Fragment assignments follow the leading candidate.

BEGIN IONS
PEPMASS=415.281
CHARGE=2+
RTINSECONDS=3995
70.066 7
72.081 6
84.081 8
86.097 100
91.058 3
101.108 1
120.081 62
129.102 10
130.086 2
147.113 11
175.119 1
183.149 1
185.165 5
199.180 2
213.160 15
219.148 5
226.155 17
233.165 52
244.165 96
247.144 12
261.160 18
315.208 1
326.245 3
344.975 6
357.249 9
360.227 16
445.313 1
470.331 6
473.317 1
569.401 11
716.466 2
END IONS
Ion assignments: 147.113 = y1 +K | 244.165 = y2 +P | 357.249 = y3 +I | 470.331 = y4 +I | 569.401 = y5 +V | 716.466 = y6 +F | 261.160 = b2 +LF | 360.227 = b3 +V | 473.317 = b4 +I | 129.102 = y1-H2O | 130.086 = y1-NH3 | 226.155 = y2-H2O | 233.165 = a2 | 445.313 = a4 | 185.165 = int(VI-CO) | 213.160 = int(VI) | 219.148 = int(FV-CO) | 247.144 = int(FV) | 326.245 = int(VII) | 70.066 = imm(P) | 72.081 = imm(V) | 84.081 = imm(K-NH3) | 86.097 = imm(L/I) | 101.108 = imm(K) | 120.081 = imm(F)
Peptide matches:
#1 LFVIIPK [99%]
PTMs: none
Calculated mass: 828.5473 Da
Explained intensity: 97%
Order not shown by the fragments: none

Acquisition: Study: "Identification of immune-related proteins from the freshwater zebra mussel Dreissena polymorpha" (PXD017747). This sample is of Dreissena polymorpha origin. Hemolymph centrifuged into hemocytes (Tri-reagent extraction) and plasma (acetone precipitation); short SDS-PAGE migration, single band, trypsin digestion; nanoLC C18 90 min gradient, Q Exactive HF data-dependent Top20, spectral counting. Protease: trypsin. The peptides were measured on Q Exactive HF.